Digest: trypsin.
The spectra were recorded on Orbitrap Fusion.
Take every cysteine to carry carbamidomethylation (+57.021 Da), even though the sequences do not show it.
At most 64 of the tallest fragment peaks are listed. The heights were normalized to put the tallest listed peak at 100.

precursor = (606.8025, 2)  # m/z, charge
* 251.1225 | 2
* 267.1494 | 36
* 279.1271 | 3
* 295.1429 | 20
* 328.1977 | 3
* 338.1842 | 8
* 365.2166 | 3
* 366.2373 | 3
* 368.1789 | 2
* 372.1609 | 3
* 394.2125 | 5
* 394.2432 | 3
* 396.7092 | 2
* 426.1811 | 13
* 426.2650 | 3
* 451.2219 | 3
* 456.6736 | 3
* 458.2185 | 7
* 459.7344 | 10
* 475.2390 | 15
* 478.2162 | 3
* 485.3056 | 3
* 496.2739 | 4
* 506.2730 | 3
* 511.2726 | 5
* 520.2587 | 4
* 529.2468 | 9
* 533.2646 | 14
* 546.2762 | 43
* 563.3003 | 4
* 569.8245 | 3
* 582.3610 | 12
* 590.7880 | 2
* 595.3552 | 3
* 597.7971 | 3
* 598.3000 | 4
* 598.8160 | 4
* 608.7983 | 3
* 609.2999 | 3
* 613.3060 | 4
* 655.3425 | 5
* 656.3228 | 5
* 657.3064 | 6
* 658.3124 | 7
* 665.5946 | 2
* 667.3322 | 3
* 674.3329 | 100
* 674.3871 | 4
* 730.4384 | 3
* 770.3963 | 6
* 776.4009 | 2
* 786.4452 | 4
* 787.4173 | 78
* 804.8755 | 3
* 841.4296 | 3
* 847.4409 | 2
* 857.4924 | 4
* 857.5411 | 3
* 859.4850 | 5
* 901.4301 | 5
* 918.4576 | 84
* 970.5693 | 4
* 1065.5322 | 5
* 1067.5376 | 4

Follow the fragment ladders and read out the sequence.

With m/z 606.8025 and charge 2+, the precursor has a neutral mass of 1211.590 Da.

y series, C-terminal residue first, counted from water plus a proton (19.018):
y2 338.1842: +319.1664 = maybe R + Y; order not shown
y3 475.2390: +137.0548 = H
y4 546.2762: +71.0372 = A
y5 674.3329: +128.0567 = Q
y6 787.4173: +113.0844 = L/I
y7 918.4576: +131.0403 = M
y8 1065.5322: +147.0746 = F
Gap between the last y ion and the whole peptide (MH+): 147.07 = F

The b ions, taken from the N-terminus, build up from a proton (1.007):
b2 295.1429: +294.1356 = possibly F + F
b3 426.1811: +131.0382 = M
b5 667.3322: +241.1511 = maybe L/I + Q; order not shown

Reading, N- to C-terminus: FFMLQAH<gap 319.1664> (unresolved stretches are given as masses). Leu and Ile weigh the same, so both are written L.

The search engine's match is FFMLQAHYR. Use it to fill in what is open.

YR weighs 319.164, for the gap of 319.1664.
Its calculated mass is 1211.591 Da, and the precursor gives 1211.590.

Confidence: firm, 99%
Peak assignments:
| m/z | ion |
|---|---|
| 267.1494 | a2 |
| 295.1429 | b2 |
| 338.1842 | y2 |
| 394.2125 | y6++ |
| 426.1811 | b3 |
| 451.2219 | y7-NH3++ |
| 458.2185 | y3-NH3 |
| 459.7344 | y7++ |
| 475.2390 | y3 |
| 520.2587 | FMLQ internal |
| 529.2468 | y4-NH3 |
| 533.2646 | y8++ |
| 546.2762 | y4 |
| 597.7971 | p-H2O++ |
| 598.3000 | p-H2O++ 13C |
| 657.3064 | y5-NH3 |
| 667.3322 | b5 |
| 674.3329 | y5 |
| 770.3963 | y6-NH3 |
| 787.4173 | y6 |
| 901.4301 | y7-NH3 |
| 918.4576 | y7 |
| 1065.5322 | y8 |